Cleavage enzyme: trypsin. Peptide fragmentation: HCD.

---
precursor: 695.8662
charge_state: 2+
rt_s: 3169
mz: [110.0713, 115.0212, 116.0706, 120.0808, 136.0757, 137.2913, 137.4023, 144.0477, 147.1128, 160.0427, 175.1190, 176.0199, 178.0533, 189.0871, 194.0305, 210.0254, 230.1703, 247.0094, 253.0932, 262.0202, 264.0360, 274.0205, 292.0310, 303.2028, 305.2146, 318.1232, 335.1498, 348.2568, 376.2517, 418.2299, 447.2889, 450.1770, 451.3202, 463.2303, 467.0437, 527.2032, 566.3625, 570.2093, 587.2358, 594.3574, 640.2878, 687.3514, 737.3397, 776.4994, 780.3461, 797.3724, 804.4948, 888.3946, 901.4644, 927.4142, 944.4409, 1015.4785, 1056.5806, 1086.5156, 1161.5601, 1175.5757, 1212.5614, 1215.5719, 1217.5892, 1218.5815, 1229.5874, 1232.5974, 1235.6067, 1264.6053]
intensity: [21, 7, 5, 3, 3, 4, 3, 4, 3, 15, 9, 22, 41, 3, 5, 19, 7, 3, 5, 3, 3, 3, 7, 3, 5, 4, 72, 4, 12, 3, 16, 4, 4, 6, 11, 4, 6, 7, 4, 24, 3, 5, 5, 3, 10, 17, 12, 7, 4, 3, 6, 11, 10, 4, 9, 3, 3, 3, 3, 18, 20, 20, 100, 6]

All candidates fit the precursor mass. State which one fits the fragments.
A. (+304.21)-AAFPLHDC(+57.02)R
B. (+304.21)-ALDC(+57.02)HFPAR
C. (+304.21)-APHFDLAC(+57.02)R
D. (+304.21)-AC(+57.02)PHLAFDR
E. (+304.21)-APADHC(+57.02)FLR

A - (+304.21)-AAFPLHDC(+57.02)R. b and y ions matched to peaks: 12 for A, 4 for B, 5 for C, 3 for D and 3 for E.

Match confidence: 0.99
Peaks accounted for:
m/z 335.1498: y2
m/z 594.3574: b3
m/z 110.0713: Imm-H
m/z 797.3724: y6
m/z 447.2889: b2
m/z 376.2517: b1
m/z 804.4948: b5
m/z 1015.4785: y8
m/z 1056.5806: b7
m/z 780.3461: y6-NH3
m/z 175.1190: y1
m/z 570.2093: y4-NH3
m/z 944.4409: y7
m/z 463.2303: int(PLHD)
m/z 566.3625: a3
m/z 305.2146: cleaved tag
m/z 687.3514: prec-NH3²⁺
m/z 318.1232: y2-NH3
m/z 450.1770: y3
m/z 348.2568: a1
m/z 587.2358: y4
m/z 120.0808: Imm-F
m/z 776.4994: a5
m/z 927.4142: y7-NH3